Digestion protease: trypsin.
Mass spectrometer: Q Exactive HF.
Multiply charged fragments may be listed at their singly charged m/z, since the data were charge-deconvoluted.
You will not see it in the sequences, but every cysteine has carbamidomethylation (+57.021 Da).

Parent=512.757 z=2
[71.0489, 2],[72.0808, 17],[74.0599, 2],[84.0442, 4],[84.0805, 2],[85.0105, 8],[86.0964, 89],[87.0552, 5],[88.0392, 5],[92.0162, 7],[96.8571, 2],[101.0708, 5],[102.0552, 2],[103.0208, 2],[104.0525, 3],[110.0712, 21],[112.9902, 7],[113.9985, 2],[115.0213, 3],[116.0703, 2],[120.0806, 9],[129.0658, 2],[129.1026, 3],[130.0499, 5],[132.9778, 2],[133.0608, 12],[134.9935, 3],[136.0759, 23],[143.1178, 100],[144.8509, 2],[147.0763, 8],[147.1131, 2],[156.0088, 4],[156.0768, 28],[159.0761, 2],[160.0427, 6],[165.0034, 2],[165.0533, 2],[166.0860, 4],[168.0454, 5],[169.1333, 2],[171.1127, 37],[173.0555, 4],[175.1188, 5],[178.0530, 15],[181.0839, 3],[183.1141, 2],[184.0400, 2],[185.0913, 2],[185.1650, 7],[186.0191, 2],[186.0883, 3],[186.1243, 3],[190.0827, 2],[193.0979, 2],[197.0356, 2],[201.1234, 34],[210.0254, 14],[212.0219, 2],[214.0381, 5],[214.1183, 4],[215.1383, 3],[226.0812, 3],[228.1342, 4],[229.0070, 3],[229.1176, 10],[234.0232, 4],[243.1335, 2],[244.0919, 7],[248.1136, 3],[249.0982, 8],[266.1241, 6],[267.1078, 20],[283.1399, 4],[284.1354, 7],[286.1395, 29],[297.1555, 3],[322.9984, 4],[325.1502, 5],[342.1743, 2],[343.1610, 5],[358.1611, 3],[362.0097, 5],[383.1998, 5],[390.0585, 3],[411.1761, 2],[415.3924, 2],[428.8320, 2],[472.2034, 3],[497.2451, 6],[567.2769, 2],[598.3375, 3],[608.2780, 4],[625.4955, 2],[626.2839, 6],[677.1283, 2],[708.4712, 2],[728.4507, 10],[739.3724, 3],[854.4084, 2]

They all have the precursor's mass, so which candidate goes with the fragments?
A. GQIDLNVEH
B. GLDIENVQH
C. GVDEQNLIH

Select B (GLDIENVQH). For the b and y ions, the match counts are 2 for A, 8 for B and 1 for C.

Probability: 0.99
Fragment ions: a(2) at 143.1178; imm. L/I at 86.0964; b(2) at 171.1127; internal LD-CO at 201.1234; b(3) at 286.1395; y(1) at 156.0768; imm. H at 110.0712; y(2)-NH3 at 267.1078; imm. V at 72.0808; internal LD at 229.1176; y(2) at 284.1354; internal EN at 244.0919; y(5) at 626.2839; y(2)-H2O at 266.1241; y(4) at 497.2451; imm. N at 87.0552; internal ENV at 343.1610; internal ENV-H2O at 325.1502; imm. Q at 101.0708; y(3) at 383.1998; imm. D at 88.0392; internal NV at 214.1183; imm. E-H2O at 84.0442; y(5)-H2O at 608.2780; internal VQ at 228.1342; internal NV-CO at 186.1243; internal DIEN at 472.2034; internal EN-H2O at 226.0812; internal DIE at 358.1611; internal IE-CO at 215.1383; y(6) at 739.3724; internal IE at 243.1335; imm. E at 102.0552; internal NVQ at 342.1743